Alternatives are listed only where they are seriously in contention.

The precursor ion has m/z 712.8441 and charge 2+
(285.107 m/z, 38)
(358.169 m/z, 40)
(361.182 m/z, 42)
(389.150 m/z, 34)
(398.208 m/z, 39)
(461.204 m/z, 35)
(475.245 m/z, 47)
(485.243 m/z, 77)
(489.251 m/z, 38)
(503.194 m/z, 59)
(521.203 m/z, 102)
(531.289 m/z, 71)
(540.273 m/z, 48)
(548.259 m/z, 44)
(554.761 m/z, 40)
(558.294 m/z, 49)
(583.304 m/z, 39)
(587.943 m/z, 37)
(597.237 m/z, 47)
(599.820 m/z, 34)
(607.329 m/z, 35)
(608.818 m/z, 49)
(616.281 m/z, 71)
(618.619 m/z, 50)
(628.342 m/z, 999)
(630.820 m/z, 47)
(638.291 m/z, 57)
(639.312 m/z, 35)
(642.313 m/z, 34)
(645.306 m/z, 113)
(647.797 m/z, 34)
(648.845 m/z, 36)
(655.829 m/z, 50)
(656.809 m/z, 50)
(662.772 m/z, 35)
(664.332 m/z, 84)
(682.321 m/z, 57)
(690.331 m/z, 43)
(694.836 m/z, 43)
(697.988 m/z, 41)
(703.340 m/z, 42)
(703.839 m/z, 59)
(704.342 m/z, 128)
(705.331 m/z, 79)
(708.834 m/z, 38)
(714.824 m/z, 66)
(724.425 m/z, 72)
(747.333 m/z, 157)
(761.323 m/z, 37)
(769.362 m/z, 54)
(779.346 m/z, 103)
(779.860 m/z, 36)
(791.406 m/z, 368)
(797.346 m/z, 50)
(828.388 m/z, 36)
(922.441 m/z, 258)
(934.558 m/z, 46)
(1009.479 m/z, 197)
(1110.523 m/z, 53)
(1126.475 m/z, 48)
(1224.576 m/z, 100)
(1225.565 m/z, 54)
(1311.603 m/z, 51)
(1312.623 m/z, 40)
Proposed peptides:
#1 LSGGTSMYPGIADR: very high, 99%
Mods: none; Molecular formula: C60H97N17O21S; Calculated monoisotopic mass: 1423.6766 Da; Precursor error: -2.0 ppm; Bond coverage: 9 of 13; Measured neutral mass: 1423.674 Da; Specificity: one end was not made by the enzyme; Order not fixed by the main ion series: G10-I11, A12-R14
Marked peaks: 361.18 [y3 +ADR], 531.29 [y5 +GI], 628.34 [y6 +P], 791.41 [y7 +Y], 922.44 [y8 +M], 1009.48 [y9 +S], 1110.52 [y10 +T], 1224.58 [y12 +GG], 1311.60 [y13 +S], 797.35 [b8], 647.80 [y13-NH3(2+)], 398.21 [b5-H2O], 485.24 [b6-H2O], 616.28 [b7-H2O], 779.35 [b8-H2O], 703.84 [prec-H2O(2+)], 704.34 [prec-NH3(2+)]

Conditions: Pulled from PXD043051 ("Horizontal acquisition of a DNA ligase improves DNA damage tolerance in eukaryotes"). Sample species: Adineta vaga. Experimental condition: material: whole animal soluble protein extract. Cleaved with trypsin. The spectra were recorded on timsTOF Pro.